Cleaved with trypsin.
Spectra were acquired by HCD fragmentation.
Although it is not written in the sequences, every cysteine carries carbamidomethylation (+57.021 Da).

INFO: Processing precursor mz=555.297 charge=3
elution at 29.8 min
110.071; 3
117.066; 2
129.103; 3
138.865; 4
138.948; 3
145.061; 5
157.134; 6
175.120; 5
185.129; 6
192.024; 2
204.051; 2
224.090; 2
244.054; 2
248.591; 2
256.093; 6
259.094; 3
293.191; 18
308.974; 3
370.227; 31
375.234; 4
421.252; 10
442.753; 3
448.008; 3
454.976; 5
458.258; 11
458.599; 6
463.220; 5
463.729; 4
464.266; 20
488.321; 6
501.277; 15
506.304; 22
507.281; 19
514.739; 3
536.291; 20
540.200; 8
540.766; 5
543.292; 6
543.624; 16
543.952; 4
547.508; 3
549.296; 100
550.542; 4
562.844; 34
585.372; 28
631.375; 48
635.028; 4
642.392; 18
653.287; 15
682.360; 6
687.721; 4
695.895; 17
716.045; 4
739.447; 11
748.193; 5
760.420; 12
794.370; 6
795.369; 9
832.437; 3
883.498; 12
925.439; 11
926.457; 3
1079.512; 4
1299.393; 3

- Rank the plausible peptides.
  GSEEHLKSGPGPIVTR
Confidence: high

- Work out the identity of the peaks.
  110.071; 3 Imm-H
117.066; 2 a2
129.103; 3 unknown
138.865; 4 unknown
138.948; 3 unknown
145.061; 5 b2
157.134; 6 unknown
175.120; 5 y1
185.129; 6 unknown
192.024; 2 unknown
204.051; 2 unknown
224.090; 2 unknown
244.054; 2 unknown
248.591; 2 unknown
256.093; 6 b3-H2O
259.094; 3 internal EE
293.191; 18 y5++
308.974; 3 unknown
370.227; 31 y7++
375.234; 4 y3
421.252; 10 unknown
442.753; 3 unknown
448.008; 3 unknown
454.976; 5 unknown
458.258; 11 unknown
458.599; 6 unknown
463.220; 5 b9++
463.729; 4 unknown
464.266; 20 y13+++
488.321; 6 y4
501.277; 15 unknown
506.304; 22 y10++
507.281; 19 y14+++
514.739; 3 unknown
536.291; 20 y15+++
540.200; 8 b5
540.766; 5 unknown
543.292; 6 unknown
543.624; 16 unknown
543.952; 4 unknown
547.508; 3 unknown
549.296; 100 prec-H2O+++
550.542; 4 unknown
562.844; 34 y11++
585.372; 28 y5
631.375; 48 y12++
635.028; 4 unknown
642.392; 18 y6
653.287; 15 b6
682.360; 6 unknown
687.721; 4 unknown
695.895; 17 y13++
716.045; 4 unknown
739.447; 11 y7
748.193; 5 unknown
760.420; 12 y14++
794.370; 6 unknown
795.369; 9 unknown
832.437; 3 unknown
883.498; 12 y9
925.439; 11 b9
926.457; 3 unknown
1079.512; 4 b11
1299.393; 3 unknown